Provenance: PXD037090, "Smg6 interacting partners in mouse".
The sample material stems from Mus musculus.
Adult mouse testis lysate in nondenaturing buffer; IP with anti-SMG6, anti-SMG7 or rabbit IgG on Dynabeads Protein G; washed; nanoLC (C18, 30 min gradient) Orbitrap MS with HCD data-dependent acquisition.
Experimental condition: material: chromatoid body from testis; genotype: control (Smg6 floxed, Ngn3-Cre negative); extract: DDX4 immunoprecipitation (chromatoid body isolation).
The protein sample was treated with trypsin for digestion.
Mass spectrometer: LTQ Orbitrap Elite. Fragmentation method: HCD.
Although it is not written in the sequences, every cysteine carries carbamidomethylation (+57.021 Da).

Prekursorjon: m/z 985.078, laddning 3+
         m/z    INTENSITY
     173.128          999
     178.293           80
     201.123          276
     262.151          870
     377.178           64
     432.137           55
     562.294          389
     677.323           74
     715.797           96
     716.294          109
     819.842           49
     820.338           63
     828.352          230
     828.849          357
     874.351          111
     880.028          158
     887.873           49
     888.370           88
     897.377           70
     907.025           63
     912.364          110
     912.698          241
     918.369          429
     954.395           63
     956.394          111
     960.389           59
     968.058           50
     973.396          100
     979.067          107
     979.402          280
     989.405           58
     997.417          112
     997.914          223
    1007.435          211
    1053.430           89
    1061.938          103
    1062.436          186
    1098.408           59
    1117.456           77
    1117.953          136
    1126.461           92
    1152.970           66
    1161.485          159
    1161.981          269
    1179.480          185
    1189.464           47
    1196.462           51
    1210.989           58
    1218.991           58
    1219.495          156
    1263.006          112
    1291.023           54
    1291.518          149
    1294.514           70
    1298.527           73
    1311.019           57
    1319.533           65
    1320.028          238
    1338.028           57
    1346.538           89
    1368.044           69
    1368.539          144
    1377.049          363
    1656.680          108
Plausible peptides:
1. SLNGGSDAQESNHPQHN[Deamidated]GDSNEDGKDSR: confident
Modifications: deamidation on N17
Elemental formula: C113H173N41O53
Matched intensity: 79%
Backbone bonds with an ion: 20 of 27
From protein: PC4 and SFRS1-interacting protein (Psip1, Q99JF8)
Residues: 475-502
Protein's organism: Mus musculus
Matched peaks: 173.128 -> a2; 201.123 -> b2; 262.151 -> y2; 377.178 -> y3; 562.294 -> y5; 677.323 -> y6; 716.294 -> y13++; 819.842 -> y15-H2O++; 820.338 -> y15-NH3++; 828.849 -> y15++; 887.873 -> b17++; 888.370 -> y16-H2O++; 897.377 -> y16++; 918.369 -> y26+++; 954.395 -> y17++; 979.067 -> prec-H2O+++; 979.402 -> prec-NH3+++; 989.405 -> y18-NH3++; 997.914 -> y18++; 1007.435 -> y9; 1053.430 -> y19-H2O++; 1062.436 -> y19++; 1117.456 -> y20-H2O++; 1117.953 -> y20-NH3++; 1126.461 -> y20++; 1152.970 -> y21-H2O++; 1161.485 -> y11-H2O; 1161.981 -> y21++; 1179.480 -> y11; 1196.462 -> b23++; 1210.989 -> y22-NH3++; 1219.495 -> y22++; 1263.006 -> y23++; 1291.518 -> y24++; 1294.514 -> y12; 1311.019 -> y25-H2O++; 1320.028 -> y25++; 1338.028 -> b26-NH3++; 1346.538 -> b26++; 1368.044 -> y26-H2O++; 1368.539 -> y26-NH3++; 1377.049 -> y26++; 1656.680 -> y15